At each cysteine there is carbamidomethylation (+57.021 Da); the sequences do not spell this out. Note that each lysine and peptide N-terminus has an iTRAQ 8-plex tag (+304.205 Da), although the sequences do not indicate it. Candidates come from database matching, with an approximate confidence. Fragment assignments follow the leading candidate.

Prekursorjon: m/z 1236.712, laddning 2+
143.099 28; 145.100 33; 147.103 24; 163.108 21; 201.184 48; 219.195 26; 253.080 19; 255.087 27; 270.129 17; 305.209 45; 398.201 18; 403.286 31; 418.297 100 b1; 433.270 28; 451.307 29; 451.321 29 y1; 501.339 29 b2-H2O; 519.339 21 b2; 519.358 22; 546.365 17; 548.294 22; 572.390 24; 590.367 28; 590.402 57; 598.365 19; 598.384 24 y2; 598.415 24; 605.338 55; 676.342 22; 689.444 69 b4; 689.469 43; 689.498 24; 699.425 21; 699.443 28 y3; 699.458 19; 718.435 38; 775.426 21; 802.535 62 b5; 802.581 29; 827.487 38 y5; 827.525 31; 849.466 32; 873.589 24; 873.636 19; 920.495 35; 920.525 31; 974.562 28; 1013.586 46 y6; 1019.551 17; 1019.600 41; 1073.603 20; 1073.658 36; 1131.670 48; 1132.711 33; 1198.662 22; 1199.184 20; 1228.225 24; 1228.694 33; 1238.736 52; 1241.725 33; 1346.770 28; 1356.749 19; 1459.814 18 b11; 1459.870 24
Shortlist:
* ITAVLANEDDIWGATFK	99%
PTMs: only the fixed ones
Theoretical neutral mass: 2471.3521 Da
Matched intensity: 23%
Bond coverage: 9 of 16
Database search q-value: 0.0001
Source protein: DUF3700 domain-containing protein (Ahy_A01g000831, A0A445ELF9)
Position in protein: 209-225
Taxon: Arachis hypogaea

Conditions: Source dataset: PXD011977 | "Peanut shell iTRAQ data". organism=Arachis hypogaea. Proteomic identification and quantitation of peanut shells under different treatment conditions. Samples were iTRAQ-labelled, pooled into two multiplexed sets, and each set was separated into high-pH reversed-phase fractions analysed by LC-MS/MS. The peptides result from digestion with trypsin. Which instrument? TripleTOF 5600.